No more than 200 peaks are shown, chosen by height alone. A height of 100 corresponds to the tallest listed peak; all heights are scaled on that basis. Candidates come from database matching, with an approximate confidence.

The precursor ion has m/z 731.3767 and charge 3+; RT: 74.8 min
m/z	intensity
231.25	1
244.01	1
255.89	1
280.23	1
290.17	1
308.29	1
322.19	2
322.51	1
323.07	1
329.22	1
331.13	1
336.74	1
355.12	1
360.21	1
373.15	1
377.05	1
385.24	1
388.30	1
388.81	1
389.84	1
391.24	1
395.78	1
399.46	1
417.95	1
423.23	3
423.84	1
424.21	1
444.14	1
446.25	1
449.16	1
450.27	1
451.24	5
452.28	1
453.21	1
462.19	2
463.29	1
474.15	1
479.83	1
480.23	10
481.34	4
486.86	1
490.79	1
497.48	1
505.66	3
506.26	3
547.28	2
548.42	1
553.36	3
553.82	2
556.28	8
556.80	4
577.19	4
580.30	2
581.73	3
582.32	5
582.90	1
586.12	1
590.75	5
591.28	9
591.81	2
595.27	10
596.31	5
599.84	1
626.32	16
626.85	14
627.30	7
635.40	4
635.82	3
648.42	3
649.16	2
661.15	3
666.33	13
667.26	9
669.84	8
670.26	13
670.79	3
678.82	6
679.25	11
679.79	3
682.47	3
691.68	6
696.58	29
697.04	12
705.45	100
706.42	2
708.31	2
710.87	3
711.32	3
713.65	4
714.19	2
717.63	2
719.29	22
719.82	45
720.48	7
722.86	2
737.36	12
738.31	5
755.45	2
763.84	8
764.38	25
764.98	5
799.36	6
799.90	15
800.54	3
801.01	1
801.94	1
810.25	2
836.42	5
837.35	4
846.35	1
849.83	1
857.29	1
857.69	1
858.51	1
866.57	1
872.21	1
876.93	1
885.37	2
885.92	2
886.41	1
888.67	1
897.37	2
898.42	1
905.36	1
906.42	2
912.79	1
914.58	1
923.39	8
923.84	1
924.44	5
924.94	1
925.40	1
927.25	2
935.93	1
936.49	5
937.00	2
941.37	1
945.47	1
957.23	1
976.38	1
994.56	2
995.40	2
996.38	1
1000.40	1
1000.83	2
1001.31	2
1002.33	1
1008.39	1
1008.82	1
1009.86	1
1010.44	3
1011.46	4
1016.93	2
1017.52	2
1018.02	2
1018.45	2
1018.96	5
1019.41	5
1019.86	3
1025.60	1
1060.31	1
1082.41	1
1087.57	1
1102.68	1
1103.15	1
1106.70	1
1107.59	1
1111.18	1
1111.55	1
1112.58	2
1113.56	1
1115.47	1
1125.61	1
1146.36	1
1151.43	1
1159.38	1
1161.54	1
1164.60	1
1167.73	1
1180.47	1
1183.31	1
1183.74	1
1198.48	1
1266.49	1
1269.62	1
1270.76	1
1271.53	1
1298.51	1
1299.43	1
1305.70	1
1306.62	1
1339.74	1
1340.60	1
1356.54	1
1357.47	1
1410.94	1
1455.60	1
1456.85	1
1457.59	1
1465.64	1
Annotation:
mz,ion
322.19,y2
423.23,y3
480.23,y4
582.32,a3
595.27,y5
626.32,b10-18(2+)
635.40,b10(2+)
666.33,y6
669.84,b11-18(2+)
679.25,b11(2+)
711.32,b4
719.82,b12-18(2+)
737.36,y7
738.31,y7+i
764.38,b13(2+)
799.90,b14(2+)
836.42,y8
897.37,b6
898.42,b6+i
923.39,y9
1010.44,b7
Candidate: [+304.2071]-FGTTGELTSASVAADGTFR, probability 99%
PTMs: a TMTpro tag on the N-terminus | Chemical formula: C89[13C]7H151N23[15N]2O33 | Error: +0.0 ppm | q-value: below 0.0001 | Protein match: Ig-like domain repeat protein (KY5_5117, A0A291QFC0) | Residues the ladder does not order: F1-T4, G5-E6, T8-A10, F18-R19

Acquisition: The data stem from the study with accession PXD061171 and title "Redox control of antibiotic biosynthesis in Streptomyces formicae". The sample was taken from Streptomyces formicae. Sample details: material: whole-cell biomass; medium: SFM agar; time: 5 days growth. Proteins were digested with trypsin. Acquisition details: instrument Orbitrap Eclipse, fragmentation CID. Low-resolution MS/MS; allow 0.5 m/z on fragment masses.